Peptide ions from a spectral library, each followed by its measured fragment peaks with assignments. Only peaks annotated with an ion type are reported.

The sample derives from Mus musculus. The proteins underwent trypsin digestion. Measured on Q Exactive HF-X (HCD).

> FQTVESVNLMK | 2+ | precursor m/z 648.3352
101.071	111 imm(Q)
104.053	155 imm(M)
120.081	1000 imm(F)
129.103	446 y1-18
130.087	125 y1-17
147.113	238 y1
259.108	142 b2-17
276.135	372 b2
691.384	109 y6
820.421	224 y7
919.495	160 y8
1020.541	431 y9
P(correct): 99%

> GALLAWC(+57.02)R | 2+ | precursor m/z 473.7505
101.072	185 a2
133.043	161 imm(C(cam))
159.092	556 imm(W)
175.119	396 y1
242.150	604 b3
521.229	419 y3
592.266	1000 y4
705.352	575 y5
P(correct): 99%

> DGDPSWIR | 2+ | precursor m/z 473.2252
145.061	171 a2
173.056	484 b2
175.119	399 y1
288.083	255 b3
329.687	746 y5^2+
561.315	371 y4
658.368	1000 y5
P(correct): 99%

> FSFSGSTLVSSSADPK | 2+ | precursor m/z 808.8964
120.081	1000 imm(F)
129.103	390 y1-18
147.114	152 y1
207.113	307 a2
235.108	318 b2
244.166	801 y2
364.165	202 b3-18
604.299	174 y6
691.326	411 y7
790.396	302 y8
903.488	151 y9
1004.542	167 y10
1091.550	212 y11
1148.585	260 y12
1235.611	265 y13
P(correct): 99%